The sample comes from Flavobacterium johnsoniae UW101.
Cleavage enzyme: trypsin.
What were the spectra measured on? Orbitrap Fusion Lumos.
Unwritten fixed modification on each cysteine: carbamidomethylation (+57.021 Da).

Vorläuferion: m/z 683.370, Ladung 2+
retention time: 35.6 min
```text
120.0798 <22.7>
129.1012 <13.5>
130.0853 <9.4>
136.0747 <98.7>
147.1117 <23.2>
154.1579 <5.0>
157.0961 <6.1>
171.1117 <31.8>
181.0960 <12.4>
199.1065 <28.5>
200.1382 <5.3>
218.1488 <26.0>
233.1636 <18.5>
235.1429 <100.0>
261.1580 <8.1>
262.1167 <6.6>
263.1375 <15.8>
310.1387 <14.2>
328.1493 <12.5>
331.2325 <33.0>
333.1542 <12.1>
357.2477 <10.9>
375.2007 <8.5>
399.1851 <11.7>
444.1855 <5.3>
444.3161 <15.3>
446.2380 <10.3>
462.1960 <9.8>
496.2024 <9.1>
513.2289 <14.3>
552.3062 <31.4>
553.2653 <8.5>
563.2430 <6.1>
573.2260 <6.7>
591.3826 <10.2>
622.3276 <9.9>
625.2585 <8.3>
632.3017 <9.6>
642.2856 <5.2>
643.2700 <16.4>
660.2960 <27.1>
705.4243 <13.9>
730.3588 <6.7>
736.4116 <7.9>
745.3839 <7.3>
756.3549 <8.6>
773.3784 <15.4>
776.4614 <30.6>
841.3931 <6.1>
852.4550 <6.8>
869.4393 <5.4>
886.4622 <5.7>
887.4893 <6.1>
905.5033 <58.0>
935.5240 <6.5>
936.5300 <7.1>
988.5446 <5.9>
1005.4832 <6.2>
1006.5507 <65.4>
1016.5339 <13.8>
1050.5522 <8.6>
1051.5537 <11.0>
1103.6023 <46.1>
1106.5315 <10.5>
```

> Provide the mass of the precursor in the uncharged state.
From (m/z − 1.00728) × 2 we get 1364.725 Da.

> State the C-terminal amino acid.
That is lysine (K).

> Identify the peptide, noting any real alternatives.
VYPTEANFILAK - secure, 99%

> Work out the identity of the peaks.
a2 (235.14), immonium Y (136.07), y9 (1006.55), y8 (905.50), y10 (1103.60), y3 (331.23), internal PT-CO (171.11), y10++ (552.31), y7 (776.46), internal PT (199.11), internal PTEANF (660.30), y2 (218.15), y1 (147.11), immonium F (120.08), b2 (263.14), y4 (444.32), internal PTEAN (513.23), internal PTE-H2O (310.14), y6 (705.42), y1-H2O (129.10), internal PTE (328.15), internal PT-H2O (181.10), internal ANF (333.15), internal PTEA (399.19), internal ANFI (446.24), y5 (591.38), internal EANF (462.20), y1-NH3 (130.09), internal NFI (375.20), internal NF (262.12), y8-H2O (887.49), y9-H2O (988.54), y2-H2O (200.14)
Probably co-isolated: FLTFQDEEPIK/2 at m/z 683.84, with b2 (261.16), y3 (357.25), y6 (730.36), y8 (1005.48), y9 (1106.53)